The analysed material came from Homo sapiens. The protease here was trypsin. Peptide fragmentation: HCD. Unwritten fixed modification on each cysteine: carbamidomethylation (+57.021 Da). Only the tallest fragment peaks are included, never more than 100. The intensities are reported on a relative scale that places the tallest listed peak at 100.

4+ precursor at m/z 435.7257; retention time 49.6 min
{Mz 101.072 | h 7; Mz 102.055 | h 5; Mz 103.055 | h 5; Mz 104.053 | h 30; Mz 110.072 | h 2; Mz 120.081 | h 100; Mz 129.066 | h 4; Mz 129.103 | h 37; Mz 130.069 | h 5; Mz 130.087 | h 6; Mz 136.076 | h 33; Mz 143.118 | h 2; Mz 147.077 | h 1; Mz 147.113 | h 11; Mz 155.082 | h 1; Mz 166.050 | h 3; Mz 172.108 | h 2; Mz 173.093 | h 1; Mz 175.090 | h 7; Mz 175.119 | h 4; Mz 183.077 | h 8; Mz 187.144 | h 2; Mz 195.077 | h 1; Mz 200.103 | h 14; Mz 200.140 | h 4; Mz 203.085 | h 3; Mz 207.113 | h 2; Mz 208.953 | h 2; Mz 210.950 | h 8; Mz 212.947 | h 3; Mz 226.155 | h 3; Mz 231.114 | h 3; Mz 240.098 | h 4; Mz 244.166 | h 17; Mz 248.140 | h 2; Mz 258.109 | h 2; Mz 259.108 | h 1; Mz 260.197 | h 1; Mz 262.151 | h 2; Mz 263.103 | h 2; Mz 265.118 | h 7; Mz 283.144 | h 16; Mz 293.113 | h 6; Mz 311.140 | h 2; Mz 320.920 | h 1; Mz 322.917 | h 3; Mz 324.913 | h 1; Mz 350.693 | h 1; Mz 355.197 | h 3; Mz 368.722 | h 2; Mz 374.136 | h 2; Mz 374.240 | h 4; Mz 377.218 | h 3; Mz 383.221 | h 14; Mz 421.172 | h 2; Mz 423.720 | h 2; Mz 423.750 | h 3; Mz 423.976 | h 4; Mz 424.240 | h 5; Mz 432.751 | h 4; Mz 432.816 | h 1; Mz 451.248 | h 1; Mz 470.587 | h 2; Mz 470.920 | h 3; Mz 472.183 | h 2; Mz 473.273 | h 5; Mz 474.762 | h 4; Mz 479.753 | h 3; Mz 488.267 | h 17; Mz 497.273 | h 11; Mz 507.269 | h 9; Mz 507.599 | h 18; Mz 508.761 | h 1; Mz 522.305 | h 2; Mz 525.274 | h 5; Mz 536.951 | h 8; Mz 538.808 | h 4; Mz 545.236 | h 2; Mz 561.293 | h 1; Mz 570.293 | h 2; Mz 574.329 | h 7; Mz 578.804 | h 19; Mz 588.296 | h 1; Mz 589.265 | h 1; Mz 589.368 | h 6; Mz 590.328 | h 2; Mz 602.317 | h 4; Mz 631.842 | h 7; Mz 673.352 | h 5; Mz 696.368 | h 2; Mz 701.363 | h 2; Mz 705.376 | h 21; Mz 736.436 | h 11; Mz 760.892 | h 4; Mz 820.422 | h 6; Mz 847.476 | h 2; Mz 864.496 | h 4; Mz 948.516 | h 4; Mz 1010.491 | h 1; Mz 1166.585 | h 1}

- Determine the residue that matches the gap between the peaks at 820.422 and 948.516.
  Observed difference: 128.094. Matching residue: lysine (K). Residue mass: 128.095.

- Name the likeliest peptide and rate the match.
  MAQFDAKKFAETQPK
Estimated confidence: 99%

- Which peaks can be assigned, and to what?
  101.072 [imm Q], 102.055 [imm E], 104.053 [imm M], 120.081 [imm F], 129.103 [y(1)-H2O], 130.087 [y(1)-NH3], 147.113 [y(1)], 172.108 [internal AQ-CO], 175.090 [a(2)], 200.103 [internal AQ], 200.140 [internal AK], 203.085 [b(2)], 226.155 [y(2)-H2O], 244.166 [y(2)], 263.103 [internal FD], 355.197 [y(3)-NH3], 383.221 [y(10) 3+], 470.587 [y(12) 3+], 473.273 [y(4)], 474.762 [y(8) 2+], 536.951 [y(14) 3+], 538.808 [y(9) 2+], 574.329 [y(10) 2+], 602.317 [y(5)], 631.842 [y(11) 2+], 673.352 [y(6)], 696.368 [y(12)-H2O 2+], 705.376 [y(12) 2+], 760.892 [y(13)-NH3 2+], 820.422 [y(7)], 948.516 [y(8)]

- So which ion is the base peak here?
  m/z: 120.081 | Ion: imm F | Description: the immonium ion of phenylalanine